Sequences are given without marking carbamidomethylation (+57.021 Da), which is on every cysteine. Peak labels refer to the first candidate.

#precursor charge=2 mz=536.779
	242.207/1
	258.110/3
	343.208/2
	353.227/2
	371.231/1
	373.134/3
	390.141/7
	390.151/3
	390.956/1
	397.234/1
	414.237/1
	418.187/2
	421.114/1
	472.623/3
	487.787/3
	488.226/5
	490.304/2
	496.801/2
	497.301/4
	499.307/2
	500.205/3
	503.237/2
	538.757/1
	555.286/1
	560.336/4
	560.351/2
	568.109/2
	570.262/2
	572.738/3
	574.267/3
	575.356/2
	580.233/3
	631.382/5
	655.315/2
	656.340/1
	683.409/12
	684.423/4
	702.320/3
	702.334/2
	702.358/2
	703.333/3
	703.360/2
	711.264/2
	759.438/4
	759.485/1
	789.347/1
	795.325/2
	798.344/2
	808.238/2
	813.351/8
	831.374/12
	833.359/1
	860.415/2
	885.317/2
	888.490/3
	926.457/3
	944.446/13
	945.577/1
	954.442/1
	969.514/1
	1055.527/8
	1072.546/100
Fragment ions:
- y2 +Y(+79.97)K, 390.141
- y4 +AI, 574.267
- y5 +Q, 702.320
- y6 +E, 831.374
- y7 +I, 944.446
- b3 +KIE, 371.231
- b6 +QAI, 683.409
- y6-H2O, 813.351
- precursor-H3PO4(2+), 487.787
- precursor, 1072.546
Interpretation: KIEQAIY(+79.97)K (prob. 99%)
PTMs: phosphorylation on Y7
Formula: C46H78N11O16P
Share of listed intensity explained: 57%
Cleavages seen: 5 of 7
Protein's organism: Homo sapiens
Measured neutral mass: 1071.543 Da

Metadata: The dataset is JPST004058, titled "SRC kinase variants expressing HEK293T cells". Species of origin: Homo sapiens. Sample conditions: strain: HEK293T; material: cell lysate; extract: TiO2 phosphopeptide enrichment. Proteins were cut into peptides with trypsin.